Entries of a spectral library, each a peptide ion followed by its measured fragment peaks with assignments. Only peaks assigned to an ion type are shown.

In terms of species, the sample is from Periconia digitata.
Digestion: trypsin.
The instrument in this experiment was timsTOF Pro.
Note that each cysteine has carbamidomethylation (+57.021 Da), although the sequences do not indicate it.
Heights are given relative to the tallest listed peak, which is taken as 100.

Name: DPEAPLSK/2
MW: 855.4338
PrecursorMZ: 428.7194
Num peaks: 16
234.1460 7 y2
342.1270 6 b3
347.2260 13 y3
362.2020 8 y7-H2O^2
369.2100 3 int. APLS
413.1620 7 b4
426.2650 3 y4-H2O
444.2780 50 y4
510.2160 5 b5
515.3150 68 y5
595.3030 6 int. PEAPLS
626.3450 33 y6-H2O
644.3550 100 y6
710.3220 4 b7
723.3900 5 y7-H2O
741.4130 36 y7
Conf.: 99%

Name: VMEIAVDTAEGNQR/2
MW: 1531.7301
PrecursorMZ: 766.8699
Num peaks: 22
303.1730 3 y2
360.1570 28 b3
473.2390 7 b4
474.2380 21 y4
516.2780 4 a5
544.2760 38 b5
603.2820 17 y5
643.3410 29 b6
651.8100 9 y12^2
674.3180 12 y6
708.3320 3 y13-H2O^2
717.3430 5 y13^2
775.3630 25 y7
859.4190 14 b8
872.3800 8 y8-H2O
890.3890 100 y8
930.4490 3 b9
971.4520 6 y9-H2O
989.4580 60 y9
1060.4950 88 y10
1173.5770 35 y11
1302.6240 19 y12
Conf.: 99%

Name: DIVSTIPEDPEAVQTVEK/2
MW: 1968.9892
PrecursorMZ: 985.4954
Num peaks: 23
258.1380 1 y2-H2O
328.1810 2 b3
415.2130 2 b4
476.2670 1 y4
498.2530 27 b5-H2O
516.2600 5 b5
601.3510 7 a6
604.3240 4 y5
611.3340 100 b6-H2O
629.3470 41 b6
726.3980 1 b7
727.8700 3 y13^2
774.4270 2 y7
813.4130 2 y15-NH3^2
821.9030 8 y15^2
970.4770 2 b9
976.5040 1 prec-H2O^2
1000.5260 4 y9
1341.6470 94 y12
1454.7150 3 y13
1555.7581 5 y14
1624.8149 4 y15-H2O
1969.9690 53 prec
Conf.: 99%

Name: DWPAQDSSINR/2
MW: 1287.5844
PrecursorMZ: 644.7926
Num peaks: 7
302.1100 3 b2
489.2730 3 y4
576.2990 3 y5
691.3300 16 y6
819.3860 16 y7
890.4240 7 y8
987.4820 100 y9
Conf.: 99%

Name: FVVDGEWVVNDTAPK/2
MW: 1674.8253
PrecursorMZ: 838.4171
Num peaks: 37
219.1440 5 a2
244.1610 2 y2
247.1400 6 b2
272.1200 1 int. VDG
315.1980 2 y3
346.2070 5 b3
401.1630 4 int. VDGE
416.2470 3 y4
461.2330 7 b4
488.1740 1 int. DGEW
518.2570 3 b5
531.2660 5 y5
619.3000 4 a6
629.2860 5 b6-H2O
645.3160 22 y6
647.2970 16 b6
665.8080 2 y12^2
706.3340 3 y13-H2O^2
744.3830 46 y7
756.3750 1 y14-NH3^2
805.3790 5 a7
833.3790 17 b7
843.4520 36 y8
904.4530 2 a8
914.4340 1 b8-H2O
932.4500 15 b8
1013.5160 1 b9-H2O
1029.5310 41 y9
1031.5250 5 b9
1158.5780 7 y10
1197.5760 2 y11-H2O
1215.5959 12 y11
1330.6210 21 y12
1412.6740 2 y13-NH3
1429.6920 45 y13
1528.7440 2 y14
1675.8180 100 prec
Conf.: 99%